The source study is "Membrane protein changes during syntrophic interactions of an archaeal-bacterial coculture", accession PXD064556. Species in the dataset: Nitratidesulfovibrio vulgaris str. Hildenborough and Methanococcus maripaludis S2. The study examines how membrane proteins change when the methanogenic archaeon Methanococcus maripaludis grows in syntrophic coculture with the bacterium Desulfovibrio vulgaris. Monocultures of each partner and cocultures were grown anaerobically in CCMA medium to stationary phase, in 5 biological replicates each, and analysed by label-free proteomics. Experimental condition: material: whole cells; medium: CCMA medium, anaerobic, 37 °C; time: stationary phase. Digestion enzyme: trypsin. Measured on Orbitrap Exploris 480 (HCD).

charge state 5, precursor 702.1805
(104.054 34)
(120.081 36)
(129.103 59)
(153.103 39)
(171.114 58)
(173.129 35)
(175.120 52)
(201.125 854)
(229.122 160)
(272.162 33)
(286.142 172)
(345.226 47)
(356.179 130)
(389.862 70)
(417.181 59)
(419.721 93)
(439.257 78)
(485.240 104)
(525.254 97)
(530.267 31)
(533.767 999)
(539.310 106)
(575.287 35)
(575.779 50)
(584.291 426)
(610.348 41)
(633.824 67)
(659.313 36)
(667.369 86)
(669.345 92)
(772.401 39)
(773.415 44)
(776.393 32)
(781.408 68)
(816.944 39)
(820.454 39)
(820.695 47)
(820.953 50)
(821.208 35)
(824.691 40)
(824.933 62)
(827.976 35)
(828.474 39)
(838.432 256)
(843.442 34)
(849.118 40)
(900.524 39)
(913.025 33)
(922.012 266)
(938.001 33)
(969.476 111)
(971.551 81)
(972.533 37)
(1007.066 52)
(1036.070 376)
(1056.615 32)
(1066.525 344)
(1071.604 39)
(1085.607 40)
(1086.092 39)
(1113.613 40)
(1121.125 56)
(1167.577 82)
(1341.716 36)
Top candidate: DIGMLELAEKAGIKYPLIDVAVTPMGNGAGHAVR
Conf.: 0.99
Other candidates: none
Theoretical neutral mass: 3505.8425 Da | Error: +6.7 ppm | Intensity explained: 85% | Cleavages seen: 24 of 33 | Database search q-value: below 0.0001 | Protein match: Tetrahydromethanopterin S-methyltransferase subunit H (mtrH, Q6LWY7) | Species: Methanococcus maripaludis | Residues the ladder does not order: D1-I2, E9-I13, K14-Y15, P16-L17, G30-H31, A32-V33
What each peak is:
533.77 → y11++
201.13 → a2
584.29 → y12++
1036.07 → b19++
1066.53 → y11
922.01 → b17++
838.43 → y9
286.14 → b3
229.12 → b2
356.18 → y11+++
969.48 → y10
539.31 → y5
485.24 → y10++
525.25 → y11-NH3++
419.72 → y9++
669.35 → y14++
667.37 → y7
1167.58 → y12
439.26 → internal PLID
389.86 → y12+++
781.41 → y8
633.82 → y13++
417.18 → b4
171.11 → internal IG
1121.13 → b21++
175.12 → y1
575.78 → y12-NH3++
345.23 → y3
610.35 → y6
1085.61 → b20++
772.40 → b7
816.94 → b15++
1341.72 → b13
659.31 → b6
575.29 → y12-H2O++
104.05 → immonium M
843.44 → b8
272.16 → internal AVT
938.00 → y19++
776.39 → y16++
530.27 → b5